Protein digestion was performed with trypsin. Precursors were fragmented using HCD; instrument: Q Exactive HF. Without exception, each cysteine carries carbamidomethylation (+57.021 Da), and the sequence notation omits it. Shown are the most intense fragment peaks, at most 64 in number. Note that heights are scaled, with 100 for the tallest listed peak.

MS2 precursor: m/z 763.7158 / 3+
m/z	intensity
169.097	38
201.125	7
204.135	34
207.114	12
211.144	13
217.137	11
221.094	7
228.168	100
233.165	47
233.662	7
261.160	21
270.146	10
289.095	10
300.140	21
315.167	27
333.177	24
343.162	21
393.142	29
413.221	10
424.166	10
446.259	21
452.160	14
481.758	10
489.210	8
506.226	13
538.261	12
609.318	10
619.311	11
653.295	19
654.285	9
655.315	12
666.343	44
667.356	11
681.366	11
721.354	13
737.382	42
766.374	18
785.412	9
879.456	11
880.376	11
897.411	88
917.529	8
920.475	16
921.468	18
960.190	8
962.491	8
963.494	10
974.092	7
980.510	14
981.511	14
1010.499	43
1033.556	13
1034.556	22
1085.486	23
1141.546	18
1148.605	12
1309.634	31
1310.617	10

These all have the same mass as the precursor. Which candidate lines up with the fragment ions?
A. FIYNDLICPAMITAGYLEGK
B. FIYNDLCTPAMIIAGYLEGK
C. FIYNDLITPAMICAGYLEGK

C, peptide FIYNDLITPAMICAGYLEGK. The b and y ion matches total 11 for A, 10 for B and 18 for C.

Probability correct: 0.99
Assignments:
169.097,internal-PA
204.135,y2
233.165,a2
261.160,b2
270.146,internal-TPA
289.095,internal-CAG
315.167,y3-H2O
333.177,y3
343.162,internal-NDL
393.142,internal-YND
413.221,internal-PAMI
446.259,y4
452.160,internal-CAGY
506.226,internal-IYND
538.261,b4
609.318,y5
653.295,b5
655.315,y12 2+
666.343,y6
737.382,y7
766.374,b6
879.456,b7
880.376,y8-NH3
897.411,y8
962.491,b8-H2O
963.494,b8-NH3
980.510,b8
981.511,b8 isotope
1010.499,y9
1141.546,y10
1148.605,b10
1309.634,y12